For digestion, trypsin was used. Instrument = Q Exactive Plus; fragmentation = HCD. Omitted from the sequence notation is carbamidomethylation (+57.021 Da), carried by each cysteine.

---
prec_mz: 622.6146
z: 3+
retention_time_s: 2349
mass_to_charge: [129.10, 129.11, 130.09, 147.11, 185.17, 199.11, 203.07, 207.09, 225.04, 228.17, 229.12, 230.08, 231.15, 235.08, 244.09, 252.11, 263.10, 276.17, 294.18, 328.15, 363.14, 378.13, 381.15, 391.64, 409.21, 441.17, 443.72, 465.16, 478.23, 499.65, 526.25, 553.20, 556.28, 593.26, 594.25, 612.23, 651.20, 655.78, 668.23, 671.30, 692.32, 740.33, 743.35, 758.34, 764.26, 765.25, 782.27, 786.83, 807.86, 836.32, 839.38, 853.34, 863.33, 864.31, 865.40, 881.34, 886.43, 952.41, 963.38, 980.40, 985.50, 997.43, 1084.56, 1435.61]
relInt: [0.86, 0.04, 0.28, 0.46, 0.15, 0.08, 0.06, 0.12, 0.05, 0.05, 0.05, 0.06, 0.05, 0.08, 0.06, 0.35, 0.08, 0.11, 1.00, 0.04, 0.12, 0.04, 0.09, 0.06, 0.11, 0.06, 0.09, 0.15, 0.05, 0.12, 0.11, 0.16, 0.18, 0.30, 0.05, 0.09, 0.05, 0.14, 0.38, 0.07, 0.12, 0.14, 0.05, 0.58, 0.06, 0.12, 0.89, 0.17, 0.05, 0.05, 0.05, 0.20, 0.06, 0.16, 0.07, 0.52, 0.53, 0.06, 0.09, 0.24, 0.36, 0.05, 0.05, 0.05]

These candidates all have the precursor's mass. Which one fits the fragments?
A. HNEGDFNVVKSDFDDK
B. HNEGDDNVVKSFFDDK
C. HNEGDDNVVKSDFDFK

C = HNEGDDNVVKSDFDFK. Matched b and y ions by option: 6 for A, 18 for B and 22 for C.

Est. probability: 99%
Identified fragments: {"147.11": "y1", "294.18": "y2", "409.21": "y3", "556.28": "y4", "671.30": "y5", "758.34": "y6", "886.43": "y7", "443.72": "y7^2", "985.50": "y8", "1084.56": "y9", "743.35": "y13^2", "252.11": "b2", "381.15": "b3", "553.20": "b5", "668.23": "b6", "782.27": "b7", "391.64": "b7^2", "881.34": "b8", "441.17": "b8^2", "980.40": "b9", "655.78": "b12^2", "786.83": "b14^2", "129.10": "y1-18", "130.09": "y1-17", "276.17": "y2-18", "740.33": "y6-18", "235.08": "b2-17", "363.14": "b3-18", "651.20": "b6-17", "764.26": "b7-18", "765.25": "b7-17", "863.33": "b8-18", "864.31": "b8-17", "963.38": "b9-17", "853.34": "a8", "952.41": "a9", "203.07": "internal SD", "228.17": "internal VK", "230.08": "internal DN", "244.09": "internal NE", "263.10": "internal DF", "378.13": "internal DFD", "465.16": "internal SDFD", "478.23": "internal KSDF"}